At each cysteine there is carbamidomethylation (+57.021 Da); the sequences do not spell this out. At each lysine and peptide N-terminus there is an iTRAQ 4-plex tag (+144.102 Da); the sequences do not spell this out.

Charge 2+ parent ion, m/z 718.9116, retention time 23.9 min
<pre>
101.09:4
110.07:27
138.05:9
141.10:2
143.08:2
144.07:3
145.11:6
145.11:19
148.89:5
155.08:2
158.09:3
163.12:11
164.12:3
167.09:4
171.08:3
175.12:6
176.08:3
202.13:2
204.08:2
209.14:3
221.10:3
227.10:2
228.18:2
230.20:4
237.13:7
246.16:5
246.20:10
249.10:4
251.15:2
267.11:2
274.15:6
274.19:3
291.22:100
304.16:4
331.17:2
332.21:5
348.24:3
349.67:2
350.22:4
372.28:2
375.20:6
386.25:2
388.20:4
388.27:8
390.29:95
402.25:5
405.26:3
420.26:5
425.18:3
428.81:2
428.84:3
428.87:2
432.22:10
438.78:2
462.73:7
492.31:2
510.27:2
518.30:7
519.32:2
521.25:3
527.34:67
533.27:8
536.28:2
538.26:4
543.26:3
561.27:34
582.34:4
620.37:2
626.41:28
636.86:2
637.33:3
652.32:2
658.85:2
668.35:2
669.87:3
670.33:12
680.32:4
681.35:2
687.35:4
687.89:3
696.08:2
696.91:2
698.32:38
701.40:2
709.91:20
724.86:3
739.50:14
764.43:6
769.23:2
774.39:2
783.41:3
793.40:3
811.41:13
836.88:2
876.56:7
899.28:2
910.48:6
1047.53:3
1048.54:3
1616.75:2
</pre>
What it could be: {"ETGEHLVHVK": "very strong"}
PTMs: only the fixed ones; Formula: C58[13C]6H105N17[15N]2O18; Calculated mass: 1435.8027 Da; Explained intensity: 70%; Protein: Filamin-A (FLNA, P21333); Taxon: Homo sapiens
Assignments:
291.22 y1
390.29 y2
527.34 y3
626.41 y4
739.50 y5
876.56 y6
438.78 y6²⁺
582.34 y9²⁺
274.15 b1
375.20 b2
432.22 b3
561.27 b4
698.32 b5
349.67 b5²⁺
811.41 b6
910.48 b7
1047.53 b8
274.19 y1-NH3
372.28 y2-H2O
543.26 b4-H2O
680.32 b5-H2O
793.40 b6-H2O
246.16 a1
533.27 a4
670.33 a5
783.41 a6
709.91 prec-H2O²⁺
209.14 internal VH-CO
237.13 internal VH
249.10 internal EH-H2O
251.15 internal HL
267.11 internal EH
350.22 internal HLV
425.18 internal TGEH
110.07 imm. H

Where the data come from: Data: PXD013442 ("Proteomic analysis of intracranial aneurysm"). Taxon: Homo sapiens. Experimental condition: material: brain vessel tissue; groups in itraq mix: control and three intracranial aneurysm subgroups (pooled). Enzyme: trypsin. Fragmentation was carried out by HCD, with LTQ Orbitrap as the instrument.